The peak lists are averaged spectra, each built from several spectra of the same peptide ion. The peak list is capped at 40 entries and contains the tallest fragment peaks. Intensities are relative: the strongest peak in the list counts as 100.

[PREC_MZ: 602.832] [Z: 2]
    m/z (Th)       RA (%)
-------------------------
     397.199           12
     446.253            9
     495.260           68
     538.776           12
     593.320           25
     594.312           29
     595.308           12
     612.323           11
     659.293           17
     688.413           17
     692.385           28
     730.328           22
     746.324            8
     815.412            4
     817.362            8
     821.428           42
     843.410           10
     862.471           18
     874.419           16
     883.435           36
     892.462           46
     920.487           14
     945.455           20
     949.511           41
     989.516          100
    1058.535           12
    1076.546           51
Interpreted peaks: 446.253: y4, 593.320: y5, 692.385: y6, 821.428: y7, 892.462: y8, 989.516: y9, 495.260: y9++, 1076.546: y10, 538.776: y10++, 612.323: b6, 874.419: b8, 945.455: b9, 1058.535: b10, 594.312: p-NH3++, 397.199: int. PAEV, 659.293: int. PAEVFD
First choice: KSPAEVFDALK (confidence 0.99)
PTMs: none | Formula: C55H89N13O17 | Calculated monoisotopic mass: 1203.6499 Da | Source protein: Phosphoenolpyruvate carboxylase 2 (PEP4, P51059) | Position in protein: 153-163 | Organism: Zea mays | Order not fixed by the main ion series: none

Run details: The sample is from Zea mays. The fragments were produced by CID.